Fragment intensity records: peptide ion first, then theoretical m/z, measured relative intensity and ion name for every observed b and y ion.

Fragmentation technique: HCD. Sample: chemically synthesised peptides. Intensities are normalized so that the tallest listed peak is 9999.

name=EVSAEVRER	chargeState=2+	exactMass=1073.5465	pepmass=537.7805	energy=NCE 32
m/z,Int.,Ion
175.119,6664,y1
229.118,2903,b2
280.169,3225,y4 2+
304.162,968,y2
316.150,752,b3
380.209,645,y6 2+
387.187,538,b4
423.725,4087,y7 2+
473.259,9999,y8 2+
516.230,430,b5
559.331,2043,y4
688.374,1075,y5
759.411,1183,y6
771.400,1183,b7
846.443,6664,y7
900.442,3979,b8

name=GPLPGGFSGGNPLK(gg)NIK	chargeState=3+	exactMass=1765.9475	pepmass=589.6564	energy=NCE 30
m/z,Int.,Ion
147.113,600,y1
155.081,5898,b2
260.197,300,y2
268.166,1400,b3
374.240,800,y3
413.761,2500,y6 2+
470.782,100,y7 2+
571.320,300,y10 2+
616.378,1300,y4
626.330,100,b7
644.854,200,y11 2+
673.365,400,y12 2+
701.875,600,y13 2+
713.362,100,b8
729.462,500,y5
750.402,9999,y14 2+
770.383,200,b9
806.944,700,y15 2+
826.515,2500,y6
940.557,200,y7
941.448,300,b11
997.579,300,y8
1054.600,600,y9
1141.632,600,y10
1402.744,100,y13

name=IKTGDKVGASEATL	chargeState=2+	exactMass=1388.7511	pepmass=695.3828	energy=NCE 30
m/z,Int.,Ion
132.102,1000,y1
233.150,7797,y2
242.186,7597,b2
304.187,700,y3
343.234,1500,b3
515.282,1100,b5
543.793,2300,b11 2+
579.312,5097,b12 2+
629.836,8197,b13 2+
638.841,3999,y13 2+
643.377,1300,b6
648.320,500,y7
742.446,1899,b7
747.388,600,y8
799.467,600,b8
870.504,2400,b9
875.483,700,y9
957.536,1200,b10
1047.532,1999,y11
1086.579,2199,b11
1148.579,9999,y12
1157.616,5200,b12
1258.664,700,b13

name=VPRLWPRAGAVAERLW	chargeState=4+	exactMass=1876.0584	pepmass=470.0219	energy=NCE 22
m/z,Int.,Ion
205.097,900,y1
318.181,100,y2
326.700,400,b5 2+
337.685,1500,y5 2+
368.886,300,b10 3+
387.219,200,y6 2+
401.908,200,b11 3+
466.314,200,b4
474.282,700,y3
517.306,200,b9 2+
520.635,800,b14 3+
552.825,9599,b10 2+
558.330,800,b15 3+
560.986,200,y14 3+
593.337,9999,y15 3+
602.359,6498,b11 2+
603.325,3000,y4
613.344,1999,y11 2+
637.878,900,b12 2+
674.362,3501,y5

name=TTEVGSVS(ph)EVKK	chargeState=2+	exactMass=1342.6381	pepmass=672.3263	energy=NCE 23
m/z,Int.,Ion
147.113,1800,y1
203.103,3200,b2
275.208,1200,y2
332.145,5000,b3
374.276,600,y3
431.214,3701,b4
488.235,1000,b5
503.319,600,y4
506.757,1200,y9 2+
571.279,3501,y10 2+
621.802,2099,y11 2+
670.317,2800,y5
769.386,800,y6
856.418,1600,y7
913.439,9999,y8
1012.507,4199,y9
1141.550,2800,y10
1197.540,800,b11

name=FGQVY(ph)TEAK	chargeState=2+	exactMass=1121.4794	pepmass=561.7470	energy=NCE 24
m/z,Int.,Ion
147.113,900,y1
205.097,1899,b2
218.150,2199,y2
333.156,6000,b3
347.193,300,y3
432.224,1800,b4
448.240,1200,y4
459.702,6098,y7 2+
488.213,1999,y8 2+
675.254,600,b5
691.270,9198,y5
790.338,9999,y6
905.344,700,b7
918.397,800,y7
975.418,4599,y8